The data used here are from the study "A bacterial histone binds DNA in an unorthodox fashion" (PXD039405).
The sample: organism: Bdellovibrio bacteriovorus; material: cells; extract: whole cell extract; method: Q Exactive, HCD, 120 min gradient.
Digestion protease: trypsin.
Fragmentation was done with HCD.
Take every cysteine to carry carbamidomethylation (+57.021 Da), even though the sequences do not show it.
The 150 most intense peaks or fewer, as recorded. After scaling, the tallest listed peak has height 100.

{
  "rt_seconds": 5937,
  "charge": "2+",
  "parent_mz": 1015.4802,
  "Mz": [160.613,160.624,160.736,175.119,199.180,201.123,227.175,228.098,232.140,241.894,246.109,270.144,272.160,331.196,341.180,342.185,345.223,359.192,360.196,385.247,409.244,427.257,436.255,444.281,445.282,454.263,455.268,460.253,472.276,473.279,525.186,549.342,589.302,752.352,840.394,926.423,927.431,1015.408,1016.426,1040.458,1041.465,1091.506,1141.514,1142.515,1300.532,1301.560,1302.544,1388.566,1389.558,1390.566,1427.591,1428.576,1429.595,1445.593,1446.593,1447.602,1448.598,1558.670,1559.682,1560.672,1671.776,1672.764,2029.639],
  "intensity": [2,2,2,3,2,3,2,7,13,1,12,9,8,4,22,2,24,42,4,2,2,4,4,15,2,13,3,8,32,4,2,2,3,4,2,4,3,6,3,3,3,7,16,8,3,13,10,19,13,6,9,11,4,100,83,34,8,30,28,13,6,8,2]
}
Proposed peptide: ISSALIGSCTNSSYEDIGR 99%
PTMs: only the fixed ones
Formula: C83H136N24O33S
Theoretical neutral mass: 2028.9422 Da
Backbone bonds with an ion: 15 of 18
Order not shown by the fragments: I1-S2, S3-A4
Peak assignments: 175.12 is y1 | 199.18 is LI-28 internal | 201.12 is b2 | 227.18 is LI internal | 228.10 is SSA-18 internal | 232.14 is y2 | 246.11 is SSA internal | 270.14 is b3-18 | 272.16 is SAL internal | 331.20 is a4 | 341.18 is b4-18 | 342.19 is b4-18 iso1 | 345.22 is y3 | 359.19 is b4 | 360.20 is b4 iso1 | 385.25 is SALI internal | 444.28 is a5 | 445.28 is a5 iso1 | 454.26 is b5-18 | 455.27 is b5-18 iso1 | 460.25 is y4 | 472.28 is b5 | 473.28 is b5 iso1 | 589.30 is y5 | 752.35 is y6 | 926.42 is y8 | 927.43 is y8 iso1 | 1040.46 is y9 | 1041.47 is y9 iso1 | 1141.51 is y10 | 1142.52 is y10 iso1 | 1301.56 is y11 | 1388.57 is y12 | 1389.56 is y12 iso1 | 1390.57 is y12 iso2 | 1427.59 is y13-18 | 1428.58 is y13-17 | 1445.59 is y13 | 1446.59 is y13 iso1 | 1447.60 is y13 iso2 | 1448.60 is y13 iso3 | 1558.67 is y14 | 1559.68 is y14 iso1 | 1560.67 is y14 iso2 | 1671.78 is y15